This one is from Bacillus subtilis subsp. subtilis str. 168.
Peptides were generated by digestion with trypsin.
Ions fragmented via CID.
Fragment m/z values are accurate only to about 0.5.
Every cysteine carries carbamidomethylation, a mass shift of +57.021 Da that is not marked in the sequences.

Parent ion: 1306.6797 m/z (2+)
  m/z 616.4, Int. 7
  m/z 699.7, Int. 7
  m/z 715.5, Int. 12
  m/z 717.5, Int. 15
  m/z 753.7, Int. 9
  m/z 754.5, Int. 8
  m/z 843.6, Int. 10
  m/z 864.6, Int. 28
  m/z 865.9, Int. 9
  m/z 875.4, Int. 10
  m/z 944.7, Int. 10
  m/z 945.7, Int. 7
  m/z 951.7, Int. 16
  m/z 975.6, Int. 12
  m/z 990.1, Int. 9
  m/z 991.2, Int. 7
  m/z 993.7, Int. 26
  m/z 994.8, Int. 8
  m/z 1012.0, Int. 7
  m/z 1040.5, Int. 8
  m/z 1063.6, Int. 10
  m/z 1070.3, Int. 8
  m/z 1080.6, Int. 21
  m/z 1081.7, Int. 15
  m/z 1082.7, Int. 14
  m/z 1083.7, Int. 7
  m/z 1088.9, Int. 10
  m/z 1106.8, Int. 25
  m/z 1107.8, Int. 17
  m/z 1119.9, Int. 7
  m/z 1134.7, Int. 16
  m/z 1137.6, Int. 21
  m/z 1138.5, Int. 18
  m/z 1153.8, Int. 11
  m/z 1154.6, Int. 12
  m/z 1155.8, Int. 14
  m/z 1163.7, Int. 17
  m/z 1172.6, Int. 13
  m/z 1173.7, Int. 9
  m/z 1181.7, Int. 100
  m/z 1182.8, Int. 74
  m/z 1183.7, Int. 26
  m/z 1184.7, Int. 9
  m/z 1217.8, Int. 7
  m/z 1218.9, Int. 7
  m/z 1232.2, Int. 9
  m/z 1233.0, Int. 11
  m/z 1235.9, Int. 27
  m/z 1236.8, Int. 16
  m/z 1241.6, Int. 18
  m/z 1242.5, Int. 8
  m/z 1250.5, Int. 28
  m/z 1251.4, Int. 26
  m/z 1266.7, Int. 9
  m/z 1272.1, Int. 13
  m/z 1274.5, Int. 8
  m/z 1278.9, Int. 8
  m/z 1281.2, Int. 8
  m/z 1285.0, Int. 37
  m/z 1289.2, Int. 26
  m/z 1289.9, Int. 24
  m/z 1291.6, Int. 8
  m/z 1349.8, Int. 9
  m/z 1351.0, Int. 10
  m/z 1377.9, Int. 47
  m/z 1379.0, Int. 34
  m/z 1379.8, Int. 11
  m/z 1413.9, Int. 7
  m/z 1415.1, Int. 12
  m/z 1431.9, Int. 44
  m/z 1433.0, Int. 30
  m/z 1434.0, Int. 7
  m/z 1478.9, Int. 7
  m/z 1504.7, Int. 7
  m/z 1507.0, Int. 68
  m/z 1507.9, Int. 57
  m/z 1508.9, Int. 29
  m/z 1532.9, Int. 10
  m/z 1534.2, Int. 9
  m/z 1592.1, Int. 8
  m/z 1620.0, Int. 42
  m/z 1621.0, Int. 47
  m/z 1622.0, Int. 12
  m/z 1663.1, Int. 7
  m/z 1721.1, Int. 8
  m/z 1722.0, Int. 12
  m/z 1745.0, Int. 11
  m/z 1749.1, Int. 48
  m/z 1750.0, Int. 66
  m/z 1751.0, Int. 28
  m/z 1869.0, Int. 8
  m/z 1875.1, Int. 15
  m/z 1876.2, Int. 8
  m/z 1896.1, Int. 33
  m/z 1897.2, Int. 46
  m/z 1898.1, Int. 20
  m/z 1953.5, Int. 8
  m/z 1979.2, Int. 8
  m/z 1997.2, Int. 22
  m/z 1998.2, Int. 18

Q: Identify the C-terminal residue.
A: Leucine or isoleucine, L/I.

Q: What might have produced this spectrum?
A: VFVNMFGRETPVELEFTQIDKL (prob. 99%)

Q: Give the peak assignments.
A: [(616.4, "y5"), (699.7, "y6-H2O"), (717.5, "y6"), (864.6, "y7"), (951.7, "b8"), (993.7, "y8"), (994.8, "y8 iso1"), (1012.0, "y17++"), (1080.6, "b9"), (1081.7, "b9 iso1"), (1106.8, "y9"), (1107.8, "y9 iso1"), (1119.9, "b19++"), (1153.8, "a10"), (1163.7, "b10-H2O"), (1181.7, "b10"), (1182.8, "b10 iso1"), (1217.8, "y10-H2O"), (1218.9, "y10-NH3"), (1235.9, "y10"), (1236.8, "y10 iso1"), (1278.9, "b11"), (1349.8, "a12"), (1377.9, "b12"), (1379.0, "b12 iso1"), (1413.9, "y12-H2O"), (1431.9, "y12"), (1433.0, "y12 iso1"), (1478.9, "a13"), (1507.0, "b13"), (1507.9, "b13 iso1"), (1532.9, "y13"), (1592.1, "a14"), (1620.0, "b14"), (1621.0, "b14 iso1"), (1721.1, "a15"), (1749.1, "b15"), (1875.1, "y16"), (1876.2, "y16 iso1"), (1896.1, "b16"), (1897.2, "b16 iso1"), (1979.2, "b17-H2O"), (1997.2, "b17"), (1998.2, "b17 iso1")]

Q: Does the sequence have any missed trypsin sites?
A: Yes, 2; the enzyme did not cut after R8 and K21.

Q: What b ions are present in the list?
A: b8, b9, b10, b11, b12, b13, b14, b15, b16, b17 and b19.

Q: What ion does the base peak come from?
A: The identity of the m/z 1181.7 peak is b10: the first 10 residues (VFVNMFGRET), charge 1+.

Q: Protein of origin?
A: Transcription termination/antitermination protein NusG (nusG, Q06795), residues 156 to 177.